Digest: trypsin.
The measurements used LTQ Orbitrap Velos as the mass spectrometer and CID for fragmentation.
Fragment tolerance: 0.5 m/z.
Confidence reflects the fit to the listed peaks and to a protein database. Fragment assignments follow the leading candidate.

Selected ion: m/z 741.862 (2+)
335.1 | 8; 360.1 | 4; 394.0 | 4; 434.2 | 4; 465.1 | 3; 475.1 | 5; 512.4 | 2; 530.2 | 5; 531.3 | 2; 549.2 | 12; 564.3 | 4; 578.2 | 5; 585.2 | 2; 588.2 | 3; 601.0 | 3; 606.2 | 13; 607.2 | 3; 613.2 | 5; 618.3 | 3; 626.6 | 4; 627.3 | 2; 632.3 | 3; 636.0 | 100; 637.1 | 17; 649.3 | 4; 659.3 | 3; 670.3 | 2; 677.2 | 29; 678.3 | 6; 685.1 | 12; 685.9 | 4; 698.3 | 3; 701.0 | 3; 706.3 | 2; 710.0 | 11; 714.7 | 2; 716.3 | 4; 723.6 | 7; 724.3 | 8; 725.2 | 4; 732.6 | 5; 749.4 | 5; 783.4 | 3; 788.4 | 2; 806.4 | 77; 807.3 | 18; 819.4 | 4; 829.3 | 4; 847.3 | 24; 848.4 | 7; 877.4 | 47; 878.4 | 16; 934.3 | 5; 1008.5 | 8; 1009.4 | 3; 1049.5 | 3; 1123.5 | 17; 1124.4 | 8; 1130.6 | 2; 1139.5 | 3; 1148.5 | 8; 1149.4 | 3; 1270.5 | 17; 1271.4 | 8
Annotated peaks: 335.1 -> y3 | 360.1 -> b3 | 434.2 -> y4 | 475.1 -> b4 | 549.2 -> y5 | 578.2 -> a5 | 588.2 -> b5-18 | 606.2 -> b5 | 607.2 -> b5 M+1 | 618.3 -> y6-18 | 636.0 -> y12^2+ | 659.3 -> b6-18 | 677.2 -> b6 | 678.3 -> b6 M+1 | 685.1 -> y13^2+ | 706.3 -> a7 | 716.3 -> b7-18 | 749.4 -> y7 | 788.4 -> y8-18 | 806.4 -> y8 | 807.3 -> y8 M+1 | 829.3 -> b8-18 | 847.3 -> b8 | 848.4 -> b8 M+1 | 877.4 -> y9 | 878.4 -> y9 M+1 | 934.3 -> b9 | 1008.5 -> y10 | 1009.4 -> y10 M+1 | 1049.5 -> b10 | 1123.5 -> y11 | 1124.4 -> y11 M+1 | 1148.5 -> b11 | 1149.4 -> b11 M+1 | 1270.5 -> y12 | 1271.4 -> y12 M+1
Best candidate: IVM[+15.9949]DMAGISDVTSK (confidence 0.99)
Share of listed intensity explained: 80%; Bond coverage: 11 of 13; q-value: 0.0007; Order not shown by the fragments: T12-K14